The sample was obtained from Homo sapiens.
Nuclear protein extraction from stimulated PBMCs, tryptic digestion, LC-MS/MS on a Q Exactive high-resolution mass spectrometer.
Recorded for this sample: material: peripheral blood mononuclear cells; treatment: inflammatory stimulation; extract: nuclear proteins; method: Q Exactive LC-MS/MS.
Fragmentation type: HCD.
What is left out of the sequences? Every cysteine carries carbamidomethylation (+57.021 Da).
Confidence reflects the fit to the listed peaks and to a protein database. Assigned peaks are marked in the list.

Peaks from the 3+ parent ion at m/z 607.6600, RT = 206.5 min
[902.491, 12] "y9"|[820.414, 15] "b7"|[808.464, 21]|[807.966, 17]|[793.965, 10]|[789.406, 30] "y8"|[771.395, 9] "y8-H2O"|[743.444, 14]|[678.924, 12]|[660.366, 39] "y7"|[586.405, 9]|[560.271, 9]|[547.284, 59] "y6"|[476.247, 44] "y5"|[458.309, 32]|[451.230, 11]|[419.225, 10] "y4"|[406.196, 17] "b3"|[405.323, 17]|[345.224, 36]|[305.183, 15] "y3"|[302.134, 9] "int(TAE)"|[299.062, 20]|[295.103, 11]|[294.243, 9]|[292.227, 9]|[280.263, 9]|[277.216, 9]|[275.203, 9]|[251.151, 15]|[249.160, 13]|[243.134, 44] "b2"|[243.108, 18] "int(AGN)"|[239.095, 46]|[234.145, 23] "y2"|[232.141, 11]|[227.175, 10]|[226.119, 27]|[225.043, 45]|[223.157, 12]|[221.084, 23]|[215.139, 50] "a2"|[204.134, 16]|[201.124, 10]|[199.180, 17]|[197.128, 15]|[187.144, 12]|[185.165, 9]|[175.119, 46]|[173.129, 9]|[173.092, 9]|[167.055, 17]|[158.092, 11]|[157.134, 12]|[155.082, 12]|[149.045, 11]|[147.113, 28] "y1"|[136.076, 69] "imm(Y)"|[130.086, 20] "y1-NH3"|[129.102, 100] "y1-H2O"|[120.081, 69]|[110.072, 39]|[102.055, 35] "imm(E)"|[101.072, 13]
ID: LEYLTAEVLELAGNASK
Match confidence: near certain
Modified residues: none | Chemical formula: C81H133N19O28 | Calculated monoisotopic mass: 1819.9567 Da | Matched intensity: 45% | Cleavages seen: 12 of 16 | Neutral mass: 1819.958 Da | Order not shown by the fragments: L1-E2, L4-E7